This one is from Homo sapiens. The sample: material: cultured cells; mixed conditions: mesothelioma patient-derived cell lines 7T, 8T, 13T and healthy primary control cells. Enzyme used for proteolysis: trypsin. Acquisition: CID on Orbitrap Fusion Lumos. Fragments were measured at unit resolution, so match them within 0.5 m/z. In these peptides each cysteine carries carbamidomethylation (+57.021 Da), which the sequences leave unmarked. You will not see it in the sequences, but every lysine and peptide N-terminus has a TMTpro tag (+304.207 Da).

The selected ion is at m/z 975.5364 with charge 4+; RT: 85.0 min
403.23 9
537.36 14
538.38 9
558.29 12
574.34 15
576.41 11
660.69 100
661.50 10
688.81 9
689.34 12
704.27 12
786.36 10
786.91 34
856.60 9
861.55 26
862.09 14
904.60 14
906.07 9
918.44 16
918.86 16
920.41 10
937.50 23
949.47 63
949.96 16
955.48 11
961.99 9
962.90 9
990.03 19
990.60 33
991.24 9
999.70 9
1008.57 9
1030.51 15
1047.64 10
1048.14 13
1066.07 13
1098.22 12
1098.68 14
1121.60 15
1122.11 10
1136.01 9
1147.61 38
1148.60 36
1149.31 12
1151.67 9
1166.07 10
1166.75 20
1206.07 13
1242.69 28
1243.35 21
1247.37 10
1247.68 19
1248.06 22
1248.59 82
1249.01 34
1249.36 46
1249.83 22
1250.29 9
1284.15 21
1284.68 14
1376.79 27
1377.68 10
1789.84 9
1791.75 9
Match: SALQSINEWAAQTTDGKLPEVTKDVER, 0.99
PTMs: only the fixed ones; Chemical formula: C152[13C]21H283N39[15N]6O55; Monoisotopic mass: 3898.1258 Da; Intensity explained: 26%; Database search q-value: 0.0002; Protein: Serpin H1 (SERPINH1, P50454); Protein positions: 168-194; Observed mass: 3898.116 Da
Fragment matches:
ion	m/z
y17++	1248.59
b8	1147.61
b26+++	1242.69
y9 or y19++	1376.79
y18++	1284.15
y19+++	918.44
b6	904.60
b17++	1206.07
y23+++	1066.07
y14++	1098.22
b3-H2O	558.29
b4	704.27
b3	576.41
y13++	1047.64
y3	403.23